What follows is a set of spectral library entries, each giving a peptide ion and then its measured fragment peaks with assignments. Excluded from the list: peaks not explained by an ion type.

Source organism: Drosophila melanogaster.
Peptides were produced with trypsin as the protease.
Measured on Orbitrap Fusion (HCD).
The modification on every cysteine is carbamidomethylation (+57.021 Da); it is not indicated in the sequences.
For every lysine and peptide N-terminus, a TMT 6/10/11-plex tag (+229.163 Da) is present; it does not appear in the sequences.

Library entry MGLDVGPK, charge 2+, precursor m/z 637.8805
  230.170: 100 (tag ion)
  333.215: 9 (a1)
  361.210: 11 (b1)
  376.276: 15 (y1)
  418.233: 16 (b2)
  473.328: 18 (y2)
  503.322: 9 (a3)
  530.350: 29 (y3)
  531.318: 10 (b3)
  629.419: 23 (y4)
  646.343: 60 (b4)
  744.444: 8 (y5)
  745.410: 15 (b5)
  802.433: 18 (b6)
  914.547: 12 (y7)
Conf.: 99%